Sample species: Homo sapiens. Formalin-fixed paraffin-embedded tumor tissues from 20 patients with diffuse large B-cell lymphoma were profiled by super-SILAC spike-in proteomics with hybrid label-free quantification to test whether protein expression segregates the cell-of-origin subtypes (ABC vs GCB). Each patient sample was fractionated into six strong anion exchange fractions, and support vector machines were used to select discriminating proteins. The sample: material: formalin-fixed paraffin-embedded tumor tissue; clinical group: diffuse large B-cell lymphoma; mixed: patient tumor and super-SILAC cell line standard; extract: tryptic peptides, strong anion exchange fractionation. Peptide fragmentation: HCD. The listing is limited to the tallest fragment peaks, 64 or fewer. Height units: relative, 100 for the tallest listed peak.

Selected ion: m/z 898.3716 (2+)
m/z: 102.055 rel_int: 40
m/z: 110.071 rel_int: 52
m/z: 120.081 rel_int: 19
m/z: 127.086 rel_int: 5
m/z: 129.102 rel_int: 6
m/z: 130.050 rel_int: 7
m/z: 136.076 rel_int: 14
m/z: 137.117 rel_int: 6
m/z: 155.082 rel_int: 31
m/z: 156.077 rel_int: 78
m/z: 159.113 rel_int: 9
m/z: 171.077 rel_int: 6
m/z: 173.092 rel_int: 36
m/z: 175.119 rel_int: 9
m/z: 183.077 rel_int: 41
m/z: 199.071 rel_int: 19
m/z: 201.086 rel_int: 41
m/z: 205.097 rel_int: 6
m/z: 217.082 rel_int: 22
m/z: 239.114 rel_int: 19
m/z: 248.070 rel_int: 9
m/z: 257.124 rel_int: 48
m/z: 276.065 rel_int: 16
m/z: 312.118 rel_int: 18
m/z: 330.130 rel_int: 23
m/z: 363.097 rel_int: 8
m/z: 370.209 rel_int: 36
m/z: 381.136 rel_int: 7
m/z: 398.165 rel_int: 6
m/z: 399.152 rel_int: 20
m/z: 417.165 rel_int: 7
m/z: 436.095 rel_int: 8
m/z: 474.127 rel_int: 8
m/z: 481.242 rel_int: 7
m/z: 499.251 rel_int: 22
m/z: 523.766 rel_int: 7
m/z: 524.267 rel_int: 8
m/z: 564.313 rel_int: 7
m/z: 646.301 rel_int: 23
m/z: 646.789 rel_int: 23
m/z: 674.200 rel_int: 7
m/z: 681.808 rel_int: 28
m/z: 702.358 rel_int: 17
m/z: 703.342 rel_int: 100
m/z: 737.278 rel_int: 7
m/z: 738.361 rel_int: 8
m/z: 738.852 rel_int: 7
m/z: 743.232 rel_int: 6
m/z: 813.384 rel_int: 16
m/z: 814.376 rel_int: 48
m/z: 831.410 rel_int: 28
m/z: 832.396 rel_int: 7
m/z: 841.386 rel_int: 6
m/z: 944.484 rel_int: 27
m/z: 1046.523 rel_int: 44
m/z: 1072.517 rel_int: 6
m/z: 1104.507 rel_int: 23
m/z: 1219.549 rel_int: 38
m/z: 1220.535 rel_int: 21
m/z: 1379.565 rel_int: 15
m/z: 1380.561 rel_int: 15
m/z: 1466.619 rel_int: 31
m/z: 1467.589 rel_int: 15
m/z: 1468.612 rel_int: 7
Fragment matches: 102.055: a1, 110.071: immonium H, 120.081: immonium F, 156.077: y1, 173.092: a2, 183.077: b2-H2O, 199.071: int. ES-H2O, 201.086: b2, 205.097: int. GF, 217.082: int. ES, 239.114: y2-H2O, 248.070: int. SC(+57.02), 257.124: y2, 276.065: int. C(+57.02)D, 312.118: b3-H2O, 330.130: b3, 363.097: int. SC(+57.02)D, 370.209: y3, 399.152: b4-H2O, 417.165: b4, 436.095: int. C(+57.02)DC(+57.02), 481.242: y4-H2O, 499.251: y4, 674.200: b6-H2O, 703.342: y6, 813.384: y7-H2O, 814.376: y7-NH3, 831.410: y7, 944.484: y8, 1104.507: y9, 1219.549: y10, 1379.565: y11, 1380.561: y11 13C, 1466.619: y12
Candidates: {"EAESC(+57.02)DC(+57.02)LQGFQ(+0.98)LTH": "99%"}
Modifications: carbamidomethylation on C5, carbamidomethylation on C7 and deamidation on Q12
Elemental formula: C73H110N20O29S2
Monoisotopic mass: 1794.7189 Da
Intensity explained: 72%
Order not fixed by the main ion series: E1-A2, G10-F11